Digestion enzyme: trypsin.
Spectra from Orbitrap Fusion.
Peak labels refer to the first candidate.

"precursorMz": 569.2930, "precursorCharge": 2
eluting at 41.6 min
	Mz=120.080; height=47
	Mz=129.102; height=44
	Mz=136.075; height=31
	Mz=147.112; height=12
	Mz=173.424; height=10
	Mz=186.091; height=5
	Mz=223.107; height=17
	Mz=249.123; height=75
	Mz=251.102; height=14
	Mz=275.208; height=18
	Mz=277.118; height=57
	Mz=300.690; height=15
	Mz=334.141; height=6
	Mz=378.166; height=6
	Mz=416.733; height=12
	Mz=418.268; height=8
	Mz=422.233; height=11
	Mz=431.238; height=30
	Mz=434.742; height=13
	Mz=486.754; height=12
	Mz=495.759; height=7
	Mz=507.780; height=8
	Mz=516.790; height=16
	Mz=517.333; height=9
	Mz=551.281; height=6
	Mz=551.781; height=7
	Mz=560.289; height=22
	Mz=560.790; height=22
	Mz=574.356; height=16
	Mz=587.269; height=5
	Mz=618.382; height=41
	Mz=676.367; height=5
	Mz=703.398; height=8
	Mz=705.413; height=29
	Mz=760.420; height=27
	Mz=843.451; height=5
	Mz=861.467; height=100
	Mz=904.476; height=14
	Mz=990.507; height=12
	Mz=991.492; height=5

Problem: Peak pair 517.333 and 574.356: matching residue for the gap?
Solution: Here the gap is 57.023, a match for glycine (G) with its residue mass of 57.021.

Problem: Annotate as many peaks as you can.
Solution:
147.112 y1 +K
275.208 y2 +K
517.333 y4 +LE
574.356 y5 +G
703.398 y6 +E
760.420 y7 +G
861.467 y8 +T
431.238 y8^2
990.507 y9 +E
495.759 y9^2
277.118 b2 +FE
378.166 b3 +T
129.102 y1-H2O
843.451 y8-H2O
422.233 y8-H2O^2
486.754 y9-H2O^2
249.123 a2
560.289 p-H2O^2
120.080 immonium F
560.790 p-H2O^2 M+1

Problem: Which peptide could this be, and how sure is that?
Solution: FETGEGLEKK
Assignment confidence: 99%

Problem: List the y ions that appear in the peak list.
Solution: y1, y2, y4, y5, y6, y7, y8 and y9.